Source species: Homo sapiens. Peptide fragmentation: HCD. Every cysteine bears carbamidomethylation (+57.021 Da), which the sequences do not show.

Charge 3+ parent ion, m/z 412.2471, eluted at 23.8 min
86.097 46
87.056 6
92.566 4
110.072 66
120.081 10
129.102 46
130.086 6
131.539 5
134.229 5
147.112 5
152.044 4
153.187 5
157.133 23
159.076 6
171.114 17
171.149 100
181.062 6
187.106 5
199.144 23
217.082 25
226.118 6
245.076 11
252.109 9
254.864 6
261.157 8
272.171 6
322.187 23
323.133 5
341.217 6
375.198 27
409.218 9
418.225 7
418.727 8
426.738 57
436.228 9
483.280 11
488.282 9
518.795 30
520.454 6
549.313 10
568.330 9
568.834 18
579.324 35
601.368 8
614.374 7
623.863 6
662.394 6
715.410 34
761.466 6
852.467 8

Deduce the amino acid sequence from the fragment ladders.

The precursor at m/z 412.2471, charge 3+, has a neutral mass of 1233.719 Da.

y series, C-terminal residue first, counted from water plus a proton (19.018):
y1 147.112: +128.094 = K
y2 261.157: +114.045 = N
y3 375.198: +114.041 = N
y4 488.282: +113.084 = L/I
y5 601.368: +113.086 = L/I
y6 715.410: +114.042 = N
y7 852.467: +137.057 = H
Going from the last y ion to the whole peptide (MH+): 382.26 = an unread stretch

Together the steps give (382.26 Da)HNLLNNK, with each open stretch written as its mass. Each L may be isoleucine.

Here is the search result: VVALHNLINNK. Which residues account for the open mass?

VVAL accounts for the 382.26 gap (calc. 382.258).
Whole peptide: calculated 1233.719 Da, measured 1233.719.

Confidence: 99%
Fragment annotation: Imm-L/I (86.097), Imm-N (87.056), Imm-H (110.072), y1-H2O+ (129.102), y1-NH3+ (130.086), y1+ (147.112), internal-VA (171.114), a2+ (171.149), b2+ (199.144), internal-HN (252.109), y2+ (261.157), internal-ALH (322.187), internal-NLI (341.217), y3+ (375.198), y7-NH3++ (418.225), y7++ (426.738), internal-ALHN (436.228), y8++ (483.280), y4+ (488.282), y9++ (518.795), y10++ (568.330), y5+ (601.368), y6+ (715.410), y7+ (852.467)